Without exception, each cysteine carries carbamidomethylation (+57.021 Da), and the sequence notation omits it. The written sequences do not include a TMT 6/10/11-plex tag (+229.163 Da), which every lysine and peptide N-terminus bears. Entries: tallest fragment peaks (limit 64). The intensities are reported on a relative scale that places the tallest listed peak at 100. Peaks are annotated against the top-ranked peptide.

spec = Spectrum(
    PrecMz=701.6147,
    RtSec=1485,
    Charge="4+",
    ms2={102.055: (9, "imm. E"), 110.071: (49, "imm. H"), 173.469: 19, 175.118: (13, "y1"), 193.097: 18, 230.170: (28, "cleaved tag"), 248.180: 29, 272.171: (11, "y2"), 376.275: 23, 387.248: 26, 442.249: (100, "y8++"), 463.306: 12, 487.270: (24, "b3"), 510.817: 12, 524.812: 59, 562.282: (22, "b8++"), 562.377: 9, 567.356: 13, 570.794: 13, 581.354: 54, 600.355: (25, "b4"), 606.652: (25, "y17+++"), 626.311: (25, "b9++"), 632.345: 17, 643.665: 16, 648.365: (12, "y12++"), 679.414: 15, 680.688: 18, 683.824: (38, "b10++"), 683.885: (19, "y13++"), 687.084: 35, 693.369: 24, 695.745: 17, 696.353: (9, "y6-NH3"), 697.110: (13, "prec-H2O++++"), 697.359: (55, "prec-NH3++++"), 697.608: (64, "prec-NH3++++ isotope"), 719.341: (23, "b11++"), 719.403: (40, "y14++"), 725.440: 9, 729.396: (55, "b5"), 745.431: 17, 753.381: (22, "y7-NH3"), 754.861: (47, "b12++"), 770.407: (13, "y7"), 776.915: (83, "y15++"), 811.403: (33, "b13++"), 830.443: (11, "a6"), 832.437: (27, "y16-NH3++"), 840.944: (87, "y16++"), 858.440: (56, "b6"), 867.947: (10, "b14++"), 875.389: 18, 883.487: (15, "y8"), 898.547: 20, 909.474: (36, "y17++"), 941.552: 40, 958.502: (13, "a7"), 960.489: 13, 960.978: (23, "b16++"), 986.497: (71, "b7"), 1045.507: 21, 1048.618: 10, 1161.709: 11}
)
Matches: {"AGELEEQHQDAALLADLGGPMRPR": "near certain, 99%"}
Monoisotopic mass: 2802.4286 Da
Precursor error: +0.4 ppm
Bond coverage: 16 of 23
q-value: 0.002
Protein: DUF4484 domain-containing protein (CTHT_0070200, G0SHJ1)
Protein positions: 460-483
Observed mass: 2802.430 Da
Order not shown by the fragments: A1-E3, A15-D16, G18-R22

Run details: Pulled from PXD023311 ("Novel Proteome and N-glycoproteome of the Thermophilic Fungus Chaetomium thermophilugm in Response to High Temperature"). Sampled organism(s): Thermochaetoides thermophila. Conditions of this sample: strain: CGMCC 3.17990; material: mycelium; medium: CCM medium; time: 3 days growth; temperature: 30, 50 and 55 °C mixed in one TMT set; fraction: 10. Peptides were generated by digestion with trypsin. The instrument was Q Exactive Plus, and the fragmentation method was HCD.